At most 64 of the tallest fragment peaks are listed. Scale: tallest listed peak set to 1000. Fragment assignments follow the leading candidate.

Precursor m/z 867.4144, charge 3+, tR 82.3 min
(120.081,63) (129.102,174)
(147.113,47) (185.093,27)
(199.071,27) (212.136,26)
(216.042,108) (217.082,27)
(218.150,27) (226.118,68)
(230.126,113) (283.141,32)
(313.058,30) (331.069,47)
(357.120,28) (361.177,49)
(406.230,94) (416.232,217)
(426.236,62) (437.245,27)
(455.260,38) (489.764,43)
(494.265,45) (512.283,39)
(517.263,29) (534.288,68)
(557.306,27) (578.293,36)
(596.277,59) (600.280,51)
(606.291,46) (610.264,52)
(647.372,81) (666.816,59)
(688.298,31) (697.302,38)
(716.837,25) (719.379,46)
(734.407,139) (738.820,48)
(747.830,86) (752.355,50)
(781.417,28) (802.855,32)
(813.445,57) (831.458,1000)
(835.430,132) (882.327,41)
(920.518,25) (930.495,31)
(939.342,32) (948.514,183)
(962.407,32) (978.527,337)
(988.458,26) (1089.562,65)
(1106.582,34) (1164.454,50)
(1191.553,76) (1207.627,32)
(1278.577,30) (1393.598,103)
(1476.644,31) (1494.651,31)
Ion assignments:
147.113,y1+ +K
218.150,y2+ +A
406.230,y4+ +ST
534.288,y5+ +Q
647.372,y6+ +L
734.407,y7+ +S
831.458,y8+ +P
416.232,y8++
978.527,y9+ +F
489.764,y9++
1106.582,y10+ +Q
1207.627,y11+ +T
455.260,b4+
512.283,b5+ +G
835.430,b8+ +PPE
948.514,b9+ +I
1191.553,b10+ +Y[+79.9663]
596.277,b10++
1278.577,b11+ +S
1393.598,b12+ +D
697.302,b12++
1494.651,b13+ +T
747.830,b13++
129.102,y1-H2O+
517.263,y5-NH3+
813.445,y8-H2O+
1089.562,y10-NH3+
212.136,b2-H2O+
930.495,b9-H2O+
688.298,b12-H2O++
1476.644,b13-H2O+
738.820,b13-H2O++
802.855,b14-H2O++
920.518,a9+
185.093,int. PS
199.071,int. DT-H2O
217.082,int. DT
226.118,int. PQ
283.141,int. PQG
313.058,int. Y[+79.9663]S-H2O
331.069,int. Y[+79.9663]S
357.120,int. IY[+79.9663]
426.236,int. PSLQ
606.291,int. PQGPPE
120.081,F immonium
216.042,Y(ph) immonium
Proposed peptide: KTPQGPPEIY[+79.9663]SDTQFPSLQSTAK
Probability: 0.99
Alternative assignments: none
Elemental formula: C112H175N28O41P
Matched intensity: 84%
Cleavages seen: 16 of 22
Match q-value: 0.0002
Residues whose order the peaks leave open: K1-Q4, P6-E8, S20-T21

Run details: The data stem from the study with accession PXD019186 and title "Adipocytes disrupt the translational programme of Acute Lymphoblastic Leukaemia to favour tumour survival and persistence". Source species: Homo sapiens. Experimental condition: strain: Nalm-6; material: leukaemia cells isolated from co-culture; health: acute lymphoblastic leukaemia; medium: RPMI 1640 with 10% FBS; extract: phosphopeptides (TiO2 enrichment). Digest: trypsin. Which instrument? Q Exactive.